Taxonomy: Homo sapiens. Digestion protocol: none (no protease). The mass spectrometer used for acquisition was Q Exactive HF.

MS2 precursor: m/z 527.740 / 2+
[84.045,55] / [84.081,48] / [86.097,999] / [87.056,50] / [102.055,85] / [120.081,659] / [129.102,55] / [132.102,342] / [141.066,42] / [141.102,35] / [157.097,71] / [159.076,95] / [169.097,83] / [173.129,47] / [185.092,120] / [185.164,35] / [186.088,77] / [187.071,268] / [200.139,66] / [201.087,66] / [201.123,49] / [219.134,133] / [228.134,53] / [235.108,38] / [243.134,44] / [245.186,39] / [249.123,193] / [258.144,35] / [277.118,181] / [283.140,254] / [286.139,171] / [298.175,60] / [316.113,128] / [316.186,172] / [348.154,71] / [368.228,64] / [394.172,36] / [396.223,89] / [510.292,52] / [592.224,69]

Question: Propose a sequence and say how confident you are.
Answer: {"FEAEDFPSL": 0.99}

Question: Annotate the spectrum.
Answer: 132.102: y1, 219.134: y2, 316.186: y3, 277.118: b2, 348.154: b3, 592.224: b5, 201.123: y2-H2O, 298.175: y3-H2O, 249.123: a2, 157.097: internal PS-CO, 185.092: internal PS, 201.087: internal EA, 316.113: internal AED, 84.045: immonium E-H2O, 86.097: immonium L/I, 102.055: immonium E, 120.081: immonium F